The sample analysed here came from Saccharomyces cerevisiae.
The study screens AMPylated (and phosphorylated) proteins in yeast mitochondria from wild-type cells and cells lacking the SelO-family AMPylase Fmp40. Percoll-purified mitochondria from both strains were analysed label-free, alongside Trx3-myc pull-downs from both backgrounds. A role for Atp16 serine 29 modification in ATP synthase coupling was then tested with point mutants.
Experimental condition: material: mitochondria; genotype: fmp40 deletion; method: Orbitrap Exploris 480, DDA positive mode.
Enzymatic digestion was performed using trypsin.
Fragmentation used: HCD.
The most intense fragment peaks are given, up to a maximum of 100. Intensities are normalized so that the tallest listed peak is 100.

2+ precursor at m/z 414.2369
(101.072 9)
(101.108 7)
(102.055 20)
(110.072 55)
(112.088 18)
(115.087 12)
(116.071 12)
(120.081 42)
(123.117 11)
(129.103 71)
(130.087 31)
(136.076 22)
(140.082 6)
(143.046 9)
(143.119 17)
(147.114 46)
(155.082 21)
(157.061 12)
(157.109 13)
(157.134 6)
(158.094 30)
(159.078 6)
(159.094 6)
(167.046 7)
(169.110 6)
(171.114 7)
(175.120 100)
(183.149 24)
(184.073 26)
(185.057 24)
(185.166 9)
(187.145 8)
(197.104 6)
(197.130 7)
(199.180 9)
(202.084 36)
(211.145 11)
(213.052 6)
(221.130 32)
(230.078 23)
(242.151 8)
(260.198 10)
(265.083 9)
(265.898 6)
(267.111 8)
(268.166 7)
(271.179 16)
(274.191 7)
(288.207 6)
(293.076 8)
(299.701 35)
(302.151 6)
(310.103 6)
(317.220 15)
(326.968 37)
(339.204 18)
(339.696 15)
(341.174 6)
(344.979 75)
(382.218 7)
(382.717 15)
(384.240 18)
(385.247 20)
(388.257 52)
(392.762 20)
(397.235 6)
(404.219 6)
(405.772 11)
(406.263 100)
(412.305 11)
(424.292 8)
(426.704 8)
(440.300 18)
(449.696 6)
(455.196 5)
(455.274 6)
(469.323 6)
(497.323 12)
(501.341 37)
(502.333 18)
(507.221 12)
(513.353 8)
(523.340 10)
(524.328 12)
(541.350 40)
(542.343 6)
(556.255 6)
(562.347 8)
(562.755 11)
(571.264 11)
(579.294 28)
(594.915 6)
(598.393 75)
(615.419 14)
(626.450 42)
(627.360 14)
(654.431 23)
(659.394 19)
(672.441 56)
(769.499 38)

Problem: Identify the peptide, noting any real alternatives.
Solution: NDPIAGLK
Reliability: very high
Not ruled out: none

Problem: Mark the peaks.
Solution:
m/z 101.11: immonium K
m/z 129.10: y1-H2O
m/z 130.09: y1-NH3
m/z 147.11: y1
m/z 202.08: a2
m/z 213.05: b2-NH3
m/z 230.08: b2
m/z 260.20: y2
m/z 299.70: y6(2+)
m/z 310.10: b3-NH3
m/z 317.22: y3
m/z 388.26: y4
m/z 501.34: y5
m/z 598.39: y6